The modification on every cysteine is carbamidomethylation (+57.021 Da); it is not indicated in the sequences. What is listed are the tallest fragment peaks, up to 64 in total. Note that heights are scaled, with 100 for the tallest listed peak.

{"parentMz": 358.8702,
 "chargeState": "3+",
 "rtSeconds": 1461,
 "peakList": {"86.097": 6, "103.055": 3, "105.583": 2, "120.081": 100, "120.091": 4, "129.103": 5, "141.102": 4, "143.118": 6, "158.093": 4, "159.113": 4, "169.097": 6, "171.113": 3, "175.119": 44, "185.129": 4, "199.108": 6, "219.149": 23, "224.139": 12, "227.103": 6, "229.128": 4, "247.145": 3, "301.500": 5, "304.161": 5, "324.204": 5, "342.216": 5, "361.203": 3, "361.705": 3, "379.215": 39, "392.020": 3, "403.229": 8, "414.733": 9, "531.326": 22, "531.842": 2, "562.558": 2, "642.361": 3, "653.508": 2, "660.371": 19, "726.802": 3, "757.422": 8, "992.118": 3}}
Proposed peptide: FVAPEKVER
Conf.: 99%
Molecular formula: C49H79N13O14; Calculated mass: 1073.5869 Da; Precursor mass error: +1.7 ppm; Intensity explained: 80%; Bonds covered: 7 of 8; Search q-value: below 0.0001; Protein: Response regulator transcription factor (OGH68_16910, A0ABY6IAX4); Residues: 219-227; Organism: Streptomyces peucetius
Peak labels: 120.08 -> imm. F, 175.12 -> y1, 379.22 -> y6²⁺, 219.15 -> a2, 531.33 -> y4, 660.37 -> y5, 414.73 -> y7²⁺, 757.42 -> y6, 403.23 -> y3, 227.10 -> int. PE, 169.10 -> int. AP, 143.12 -> int. VA-CO, 199.11 -> int. PE-CO, 304.16 -> y2, 141.10 -> int. AP-CO, 158.09 -> y1-NH3, 642.36 -> y5-H2O, 247.15 -> b2, 171.11 -> int. VA

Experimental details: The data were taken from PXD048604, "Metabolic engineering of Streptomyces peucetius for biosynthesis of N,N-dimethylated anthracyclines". The biological source of the sample is Streptomyces peucetius subsp. caesius. enzyme=trypsin. Fragmentation was carried out by HCD, with Q Exactive HF as the instrument.